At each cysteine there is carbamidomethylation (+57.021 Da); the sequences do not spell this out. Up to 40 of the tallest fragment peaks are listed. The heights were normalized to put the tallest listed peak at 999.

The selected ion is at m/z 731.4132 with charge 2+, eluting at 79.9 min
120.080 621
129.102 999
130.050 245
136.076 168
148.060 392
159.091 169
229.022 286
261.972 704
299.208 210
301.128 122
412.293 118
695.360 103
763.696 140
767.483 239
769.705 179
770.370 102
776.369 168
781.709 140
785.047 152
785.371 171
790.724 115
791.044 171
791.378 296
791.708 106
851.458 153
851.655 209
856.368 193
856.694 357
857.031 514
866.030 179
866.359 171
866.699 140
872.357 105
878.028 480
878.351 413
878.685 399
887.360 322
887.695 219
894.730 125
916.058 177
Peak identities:
m/z 695.360: y5+
m/z 299.208: b3+ +KGI
m/z 412.293: b4+ +L
m/z 767.483: b8+
m/z 120.080: F immonium
m/z 159.091: W immonium
Call: KGILGNAIKWNFT
P(correct): 90%
Mass error: -1.5 ppm | Explained intensity: 14% | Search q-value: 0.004 | Protein: Phospholipid hydroperoxide glutathione peroxidase GPX4 (GPX4, P36969) | Position in protein: 154-166 | Order not shown by the fragments: K1-I3, G5-I8, K9-T13

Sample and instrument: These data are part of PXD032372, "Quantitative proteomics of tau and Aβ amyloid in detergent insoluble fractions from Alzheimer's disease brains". The specimen is from Homo sapiens. Sample details: material: frontal cortex; clinical group: Alzheimer's disease. Protease for the digest: Lys-N. The spectra come from Orbitrap Eclipse, and fragmentation was by HCD.